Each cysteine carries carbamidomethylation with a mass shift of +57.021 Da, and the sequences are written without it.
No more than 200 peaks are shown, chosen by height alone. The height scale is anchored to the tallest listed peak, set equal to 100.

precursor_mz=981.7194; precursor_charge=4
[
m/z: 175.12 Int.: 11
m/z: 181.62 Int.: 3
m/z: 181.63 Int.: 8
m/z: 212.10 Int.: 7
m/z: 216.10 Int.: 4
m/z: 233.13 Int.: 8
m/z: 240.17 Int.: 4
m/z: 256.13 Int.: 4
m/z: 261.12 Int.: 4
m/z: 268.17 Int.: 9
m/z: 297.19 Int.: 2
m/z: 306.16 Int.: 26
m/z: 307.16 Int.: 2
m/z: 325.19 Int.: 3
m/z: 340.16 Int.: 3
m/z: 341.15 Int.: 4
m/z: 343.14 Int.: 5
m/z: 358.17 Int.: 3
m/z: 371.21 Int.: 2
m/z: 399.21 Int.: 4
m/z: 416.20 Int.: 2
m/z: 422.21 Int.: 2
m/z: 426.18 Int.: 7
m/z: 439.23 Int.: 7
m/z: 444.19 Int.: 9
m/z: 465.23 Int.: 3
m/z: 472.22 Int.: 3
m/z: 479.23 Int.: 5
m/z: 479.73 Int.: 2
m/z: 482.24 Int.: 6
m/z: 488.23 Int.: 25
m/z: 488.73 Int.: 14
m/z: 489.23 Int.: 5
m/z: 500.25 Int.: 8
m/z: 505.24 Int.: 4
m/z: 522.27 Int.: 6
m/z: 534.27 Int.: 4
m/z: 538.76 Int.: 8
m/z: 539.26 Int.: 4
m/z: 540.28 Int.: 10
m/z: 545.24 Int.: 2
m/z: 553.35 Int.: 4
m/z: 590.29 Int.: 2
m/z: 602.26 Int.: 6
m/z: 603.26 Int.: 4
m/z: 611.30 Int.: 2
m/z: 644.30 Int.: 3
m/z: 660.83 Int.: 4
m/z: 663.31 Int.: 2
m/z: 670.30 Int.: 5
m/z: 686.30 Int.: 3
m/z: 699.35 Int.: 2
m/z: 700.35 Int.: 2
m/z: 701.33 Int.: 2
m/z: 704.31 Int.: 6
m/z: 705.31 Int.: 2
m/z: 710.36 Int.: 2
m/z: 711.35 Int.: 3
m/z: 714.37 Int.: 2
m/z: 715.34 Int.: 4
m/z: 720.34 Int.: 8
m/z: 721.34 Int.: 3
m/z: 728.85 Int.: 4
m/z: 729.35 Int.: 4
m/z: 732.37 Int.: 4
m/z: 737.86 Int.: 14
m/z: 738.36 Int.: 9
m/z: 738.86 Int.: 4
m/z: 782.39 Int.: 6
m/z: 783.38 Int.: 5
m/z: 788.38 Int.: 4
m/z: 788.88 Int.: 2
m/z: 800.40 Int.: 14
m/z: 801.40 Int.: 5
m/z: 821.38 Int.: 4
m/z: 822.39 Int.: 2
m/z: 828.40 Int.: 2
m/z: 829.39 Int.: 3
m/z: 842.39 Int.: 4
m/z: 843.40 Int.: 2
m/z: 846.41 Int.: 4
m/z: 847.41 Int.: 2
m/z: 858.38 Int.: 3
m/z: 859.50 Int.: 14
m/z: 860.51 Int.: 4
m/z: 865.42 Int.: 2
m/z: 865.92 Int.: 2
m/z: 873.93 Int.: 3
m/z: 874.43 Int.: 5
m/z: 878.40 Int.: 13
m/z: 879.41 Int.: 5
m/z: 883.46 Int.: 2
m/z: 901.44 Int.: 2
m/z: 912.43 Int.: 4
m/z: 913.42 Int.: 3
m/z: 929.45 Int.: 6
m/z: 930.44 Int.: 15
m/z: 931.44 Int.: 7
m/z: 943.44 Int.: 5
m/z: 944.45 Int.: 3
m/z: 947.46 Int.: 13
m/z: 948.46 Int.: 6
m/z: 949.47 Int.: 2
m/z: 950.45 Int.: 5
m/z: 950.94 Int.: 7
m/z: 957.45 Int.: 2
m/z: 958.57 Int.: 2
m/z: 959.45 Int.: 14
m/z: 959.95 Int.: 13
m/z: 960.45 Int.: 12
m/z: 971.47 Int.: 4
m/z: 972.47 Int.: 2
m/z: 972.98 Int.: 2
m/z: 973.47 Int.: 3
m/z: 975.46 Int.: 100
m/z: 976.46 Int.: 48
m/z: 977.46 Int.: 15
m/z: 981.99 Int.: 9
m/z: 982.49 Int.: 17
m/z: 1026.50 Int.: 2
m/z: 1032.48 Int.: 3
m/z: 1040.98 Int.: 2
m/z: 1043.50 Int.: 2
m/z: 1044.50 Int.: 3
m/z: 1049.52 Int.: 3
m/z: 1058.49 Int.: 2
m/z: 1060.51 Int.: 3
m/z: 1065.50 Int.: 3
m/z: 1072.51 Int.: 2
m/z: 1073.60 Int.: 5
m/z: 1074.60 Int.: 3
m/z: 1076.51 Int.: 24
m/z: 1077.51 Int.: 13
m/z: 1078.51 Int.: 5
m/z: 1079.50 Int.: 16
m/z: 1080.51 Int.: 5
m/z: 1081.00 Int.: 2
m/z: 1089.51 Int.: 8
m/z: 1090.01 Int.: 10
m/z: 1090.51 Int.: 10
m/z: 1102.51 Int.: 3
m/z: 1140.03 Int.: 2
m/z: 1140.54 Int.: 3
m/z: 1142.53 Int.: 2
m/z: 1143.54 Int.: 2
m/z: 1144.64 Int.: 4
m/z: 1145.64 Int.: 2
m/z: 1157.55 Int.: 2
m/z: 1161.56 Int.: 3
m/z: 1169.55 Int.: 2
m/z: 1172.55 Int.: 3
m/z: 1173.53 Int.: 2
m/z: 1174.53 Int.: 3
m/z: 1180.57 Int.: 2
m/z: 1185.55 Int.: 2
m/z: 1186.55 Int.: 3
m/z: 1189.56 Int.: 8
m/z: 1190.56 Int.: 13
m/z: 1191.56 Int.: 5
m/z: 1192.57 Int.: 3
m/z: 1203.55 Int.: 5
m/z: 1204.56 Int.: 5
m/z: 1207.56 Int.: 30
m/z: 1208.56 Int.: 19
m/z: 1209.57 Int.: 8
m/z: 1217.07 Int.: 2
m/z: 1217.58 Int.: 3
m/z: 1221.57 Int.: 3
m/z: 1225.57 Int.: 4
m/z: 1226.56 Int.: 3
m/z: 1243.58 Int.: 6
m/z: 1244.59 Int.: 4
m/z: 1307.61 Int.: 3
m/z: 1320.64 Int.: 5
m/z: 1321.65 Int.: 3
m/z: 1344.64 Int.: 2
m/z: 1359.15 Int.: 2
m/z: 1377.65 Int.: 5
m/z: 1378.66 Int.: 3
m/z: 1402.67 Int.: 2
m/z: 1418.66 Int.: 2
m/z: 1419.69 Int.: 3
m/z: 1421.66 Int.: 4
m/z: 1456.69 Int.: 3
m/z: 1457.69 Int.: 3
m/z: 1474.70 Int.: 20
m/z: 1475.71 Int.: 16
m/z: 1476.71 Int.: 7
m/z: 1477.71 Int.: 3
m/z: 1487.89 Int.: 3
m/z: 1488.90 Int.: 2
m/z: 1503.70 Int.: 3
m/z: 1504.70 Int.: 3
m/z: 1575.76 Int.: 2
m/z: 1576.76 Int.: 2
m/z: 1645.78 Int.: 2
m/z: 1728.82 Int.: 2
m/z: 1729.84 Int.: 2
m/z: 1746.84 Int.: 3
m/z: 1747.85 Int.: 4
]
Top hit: QTQFGGLNTPYPGGLNTPYPGGMTPGLMTPGTGELDMR
How sure: 99%
Mods: none | Monoisotopic mass: 3922.8328 Da | Bonds covered: 24 of 37 | Neutral mass: 3922.848 Da | Residues whose order the peaks leave open: Q1-Q3, G5-L7, P10-Y11, P12-G14, L15-N16, P20-M23, L27-M28, L35-D36
Assignments: y1 (175.12), b2-18 (212.10), NT internal (216.10), PY-28 internal (233.13), TPG internal (256.13), PY internal (261.12), PGL internal (268.17), y2 (306.16), y2 13C (307.16), PGGL internal (325.19), b3-18 (340.16), b3-17 (341.15), PGGM internal (343.14), b3 (358.17), PGLM internal (399.21), PGGLN internal (439.23), PGGMT internal (444.19), PYPGG internal (472.22), y9-18^2 (479.23), y9-18^2 13C (479.73), y9^2 (488.23), y9^2 13C (488.73), y9^2 13C2 (489.23), PGLMT internal (500.25), b4 (505.24), y4 (534.27), y10^2 (538.76), y10^2 13C (539.26), PGGLNT internal (540.28), b5-17 (545.24), b6-17 (602.26), PYPGGM internal (603.26), y12^2 (660.83), y5 (663.31), b7-17 (715.34), y6 (720.34), y6 13C (721.34), y14-18^2 (728.85), y14-18^2 13C (729.35), b7 (732.37), y14^2 (737.86), y14^2 13C (738.36), y14^2 13C2 (738.86), y15^2 (788.38), y15^2 13C (788.88), y7 (821.38), y7 13C (822.39), b8-18 (828.40), b8-17 (829.39), b8 (846.41), b8 13C (847.41), y8 (878.40), y8 13C (879.41), b9-18 (929.45), b9-17 (930.44), b9-17 13C (931.44), b9 (947.46), b9 13C (948.46), b9 13C2 (949.47), y19-18^2 (950.45), y19-17^2 (950.94), y9-18 (957.45), y19^2 (959.45), y19^2 13C (959.95), y19^2 13C2 (960.45), y9 (975.46), y9 13C (976.46), y9 13C2 (977.46), b10-18 (1026.50), y20^2 (1040.98), y10-18 (1058.49), y10 (1076.51), y10 13C (1077.51), y10 13C2 (1078.51), y21^2 (1089.51), y21^2 13C (1090.01), y21^2 13C2 (1090.51), y22^2 (1140.03), y22^2 13C (1140.54), b11-18 (1189.56), b11-17 (1190.56), b11-17 13C (1191.56), b11-17 13C2 (1192.57), y12 (1320.64), y12 13C (1321.65), y27^2 (1359.15), y13 (1377.65), y13 13C (1378.66), b14 (1418.66), y14-18 (1456.69), y14-18 13C (1457.69), y14 (1474.70), y14 13C (1475.71), y14 13C2 (1476.71), y14 13C3 (1477.71), y15 (1575.76), y15 13C (1576.76), b17-18 (1728.82), b17 (1746.84), b17 13C (1747.85)

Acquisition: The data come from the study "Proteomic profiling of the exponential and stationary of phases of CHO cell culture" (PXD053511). Source species: Cricetulus griseus. The sample: strain: CHO-K1GS (non-antibody producing); material: cell pellet; medium: CD FortiCHO with 4 mM L-glutamine; treatment: cycloheximide before harvest; dose: 100 µg/ml for 5 min; time: 96 h (exponential phase). The sample was digested using trypsin. Spectra from Orbitrap Eclipse, fragmentation method HCD.